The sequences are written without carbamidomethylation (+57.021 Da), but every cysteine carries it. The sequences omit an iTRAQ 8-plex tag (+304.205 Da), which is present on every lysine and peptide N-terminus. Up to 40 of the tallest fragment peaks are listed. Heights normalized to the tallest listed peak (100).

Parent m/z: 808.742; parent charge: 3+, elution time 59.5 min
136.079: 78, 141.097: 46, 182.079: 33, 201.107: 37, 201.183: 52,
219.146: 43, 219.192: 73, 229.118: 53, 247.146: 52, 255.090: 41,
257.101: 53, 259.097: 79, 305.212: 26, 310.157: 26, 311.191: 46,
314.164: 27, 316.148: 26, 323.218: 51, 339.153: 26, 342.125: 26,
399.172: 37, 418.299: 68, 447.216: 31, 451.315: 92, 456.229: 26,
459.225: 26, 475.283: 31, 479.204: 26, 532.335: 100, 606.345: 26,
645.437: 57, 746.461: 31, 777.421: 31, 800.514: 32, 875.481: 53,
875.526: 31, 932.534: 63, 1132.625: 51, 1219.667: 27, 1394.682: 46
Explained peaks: 532.335 b2, 418.299 b1, 932.534 b6, 645.437 b3, 1132.625 b8, 182.079 y1, 746.461 b4, 875.526 b5, 305.212 cleaved tag
Proposed peptides: {"LNLTEGEAFDIVFVESSSY": "90%"}
Elemental formula: C103[13C]7H166N23[15N]O37
Share of listed intensity explained: 26%
Bonds covered: 8 of 18
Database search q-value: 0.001
Neutral mass: 2423.204 Da

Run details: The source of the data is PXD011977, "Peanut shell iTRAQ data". The sample was sourced from Arachis hypogaea. The sample: run type: fraction series; material: shell; extract: high-pH reversed-phase peptide fraction; itraq channels: mixed treatment conditions. Digestion enzyme: trypsin. What were the spectra measured on? TripleTOF 5600.